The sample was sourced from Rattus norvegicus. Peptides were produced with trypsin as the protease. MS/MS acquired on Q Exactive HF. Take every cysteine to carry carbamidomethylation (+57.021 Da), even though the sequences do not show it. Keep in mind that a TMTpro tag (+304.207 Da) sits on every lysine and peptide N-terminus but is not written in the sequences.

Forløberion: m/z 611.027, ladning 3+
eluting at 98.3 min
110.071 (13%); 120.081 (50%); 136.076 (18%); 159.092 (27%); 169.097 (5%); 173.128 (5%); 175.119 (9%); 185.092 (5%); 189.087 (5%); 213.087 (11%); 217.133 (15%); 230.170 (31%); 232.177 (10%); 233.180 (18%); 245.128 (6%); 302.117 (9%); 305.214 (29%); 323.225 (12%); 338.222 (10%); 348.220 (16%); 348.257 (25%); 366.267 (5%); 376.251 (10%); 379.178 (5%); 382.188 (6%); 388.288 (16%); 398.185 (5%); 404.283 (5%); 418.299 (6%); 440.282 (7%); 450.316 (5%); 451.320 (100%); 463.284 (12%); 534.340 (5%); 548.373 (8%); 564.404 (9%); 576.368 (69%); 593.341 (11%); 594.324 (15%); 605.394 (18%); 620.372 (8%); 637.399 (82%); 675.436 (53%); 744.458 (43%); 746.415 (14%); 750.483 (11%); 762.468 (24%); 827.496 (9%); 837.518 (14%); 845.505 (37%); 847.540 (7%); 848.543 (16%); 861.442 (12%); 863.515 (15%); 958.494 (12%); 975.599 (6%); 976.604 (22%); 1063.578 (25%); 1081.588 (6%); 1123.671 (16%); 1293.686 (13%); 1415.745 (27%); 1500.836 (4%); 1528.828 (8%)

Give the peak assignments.
- imm W, 159.092
- int. ST, 189.087
- tag ion, 305.214
- a1, 348.257
- b1, 376.251
- y1, 451.320
- b2, 463.284
- a3, 548.373
- b3, 576.368
- y2-17, 620.372
- y2, 637.399
- b4, 675.436
- b5-18, 744.458
- y3, 750.483
- b5, 762.468
- y4, 837.518
- b6-18, 845.505
- b6, 863.515
- b8-18, 1063.578
- b8, 1081.588

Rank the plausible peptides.
ASLVSTMSLWK
Assignment confidence: almost certain